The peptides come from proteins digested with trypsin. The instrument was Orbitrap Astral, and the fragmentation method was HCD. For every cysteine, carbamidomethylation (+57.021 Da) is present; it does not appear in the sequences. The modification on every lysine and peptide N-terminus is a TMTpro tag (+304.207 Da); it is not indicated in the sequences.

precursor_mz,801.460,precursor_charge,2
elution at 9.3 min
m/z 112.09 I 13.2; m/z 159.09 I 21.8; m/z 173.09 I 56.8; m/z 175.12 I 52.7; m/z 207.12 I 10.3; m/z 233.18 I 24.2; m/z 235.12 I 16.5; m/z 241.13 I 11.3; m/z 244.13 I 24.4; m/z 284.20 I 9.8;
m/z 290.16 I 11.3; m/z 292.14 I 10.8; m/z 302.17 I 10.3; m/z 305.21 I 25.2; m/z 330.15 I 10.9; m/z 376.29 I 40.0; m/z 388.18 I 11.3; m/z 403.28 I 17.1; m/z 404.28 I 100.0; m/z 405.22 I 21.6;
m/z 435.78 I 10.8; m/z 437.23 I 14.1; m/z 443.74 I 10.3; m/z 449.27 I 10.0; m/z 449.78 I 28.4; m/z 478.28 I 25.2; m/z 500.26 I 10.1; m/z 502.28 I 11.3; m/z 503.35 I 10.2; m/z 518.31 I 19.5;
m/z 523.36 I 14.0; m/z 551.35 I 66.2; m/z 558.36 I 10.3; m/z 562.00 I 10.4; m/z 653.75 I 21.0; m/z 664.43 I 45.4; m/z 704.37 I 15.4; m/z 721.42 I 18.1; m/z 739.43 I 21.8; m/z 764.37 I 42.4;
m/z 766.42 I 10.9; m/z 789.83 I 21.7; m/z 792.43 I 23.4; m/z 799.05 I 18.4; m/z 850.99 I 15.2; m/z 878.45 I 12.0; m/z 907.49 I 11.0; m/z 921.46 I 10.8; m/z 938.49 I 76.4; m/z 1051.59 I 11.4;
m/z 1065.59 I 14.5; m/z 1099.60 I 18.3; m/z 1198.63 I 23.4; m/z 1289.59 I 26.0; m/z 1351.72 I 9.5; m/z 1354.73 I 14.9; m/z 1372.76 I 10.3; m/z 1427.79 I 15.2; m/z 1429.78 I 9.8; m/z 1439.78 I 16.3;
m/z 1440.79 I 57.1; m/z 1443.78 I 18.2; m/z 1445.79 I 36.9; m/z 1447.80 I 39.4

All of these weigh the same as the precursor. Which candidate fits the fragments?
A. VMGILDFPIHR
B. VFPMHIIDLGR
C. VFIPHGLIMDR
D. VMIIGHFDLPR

C, which is VFIPHGLIMDR. How many b and y ions match? 4 for A, 5 for B, 10 for C and 5 for D.

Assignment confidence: confident
Peak annotations: 404.28 = b1, 938.49 = y8, 551.35 = b2, 175.12 = y1, 664.43 = b3, 376.29 = a1, 449.78 = b5++, 478.28 = b6++, 305.21 = whole tag, 1198.63 = y10, 405.22 = internal IPHG, 518.31 = internal PHGLI, 704.37 = y6, 1427.79 = b10, 523.36 = a2, 112.09 = Imm-R-NH3, 292.14 = internal PHG, 921.46 = y8-NH3, 284.20 = internal GLI